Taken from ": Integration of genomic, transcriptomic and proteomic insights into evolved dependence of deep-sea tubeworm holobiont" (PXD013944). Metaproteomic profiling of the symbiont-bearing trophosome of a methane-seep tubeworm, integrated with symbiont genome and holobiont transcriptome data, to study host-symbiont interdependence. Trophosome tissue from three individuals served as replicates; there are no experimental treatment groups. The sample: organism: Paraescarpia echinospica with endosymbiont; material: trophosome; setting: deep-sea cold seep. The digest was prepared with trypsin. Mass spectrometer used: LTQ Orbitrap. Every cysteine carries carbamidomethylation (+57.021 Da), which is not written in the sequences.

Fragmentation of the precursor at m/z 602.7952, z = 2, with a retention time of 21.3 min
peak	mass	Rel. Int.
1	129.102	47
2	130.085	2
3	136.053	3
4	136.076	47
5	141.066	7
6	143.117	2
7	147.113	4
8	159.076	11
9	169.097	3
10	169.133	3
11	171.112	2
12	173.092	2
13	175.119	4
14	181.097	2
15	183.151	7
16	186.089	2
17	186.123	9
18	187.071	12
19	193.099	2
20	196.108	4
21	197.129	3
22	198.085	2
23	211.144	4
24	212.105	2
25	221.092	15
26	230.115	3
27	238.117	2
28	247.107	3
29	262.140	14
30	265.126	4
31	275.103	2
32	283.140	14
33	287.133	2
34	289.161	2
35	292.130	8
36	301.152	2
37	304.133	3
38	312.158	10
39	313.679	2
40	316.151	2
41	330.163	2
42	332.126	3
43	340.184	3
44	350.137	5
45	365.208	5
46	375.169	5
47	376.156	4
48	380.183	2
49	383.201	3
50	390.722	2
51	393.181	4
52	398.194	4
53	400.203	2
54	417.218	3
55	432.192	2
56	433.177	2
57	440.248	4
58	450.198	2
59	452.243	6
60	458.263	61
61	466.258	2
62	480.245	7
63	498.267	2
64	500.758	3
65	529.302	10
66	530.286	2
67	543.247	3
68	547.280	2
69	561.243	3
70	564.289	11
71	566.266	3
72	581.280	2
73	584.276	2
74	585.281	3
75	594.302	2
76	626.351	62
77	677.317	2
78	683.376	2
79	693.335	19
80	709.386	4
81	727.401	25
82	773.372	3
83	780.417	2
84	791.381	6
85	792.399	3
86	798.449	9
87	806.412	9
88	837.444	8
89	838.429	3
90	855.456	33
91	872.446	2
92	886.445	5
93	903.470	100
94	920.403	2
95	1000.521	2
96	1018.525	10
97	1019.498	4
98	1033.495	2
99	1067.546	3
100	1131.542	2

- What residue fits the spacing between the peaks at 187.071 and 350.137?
  A gap of 163.066 fits tyrosine (Y), residue mass 163.063.

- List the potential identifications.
  1) GEYGATPAPVDK, near certain, 99%

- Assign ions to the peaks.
  626.351 is y6 | 458.263 is y4 | 129.102 is y1-H2O | 136.076 is immonium Y | 855.456 is y9 | 727.401 is y7 | 221.092 is int(YG) | 262.140 is y2 | 187.071 is b2 | 159.076 is a2 | 1018.525 is y10 | 312.158 is int(PVD) | 529.302 is y5 | 798.449 is y8 | 292.130 is int(YGA) | 837.444 is y9-H2O | 480.245 is int(PAPVD) | 350.137 is b3 | 709.386 is y7-H2O | 147.113 is y1 | 440.248 is y4-H2O | 169.133 is int(PV-CO) | 169.097 is int(PA) | 197.129 is int(PV) | 230.115 is int(GAT) | 838.429 is y9-NH3 | 332.126 is b3-H2O | 500.758 is y10-H2O 2+ | 1000.521 is y10-H2O | 780.417 is y8-H2O | 313.679 is y6 2+ | 390.722 is y8-H2O 2+ | 173.092 is int(AT) | 130.085 is y1-NH3 | 193.099 is int(YG-CO) | 212.105 is int(GAT-H2O)

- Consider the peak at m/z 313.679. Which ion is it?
  The ion y6 2+ accounts for m/z 313.679: the last 6 residues (PAPVDK), charge 2+.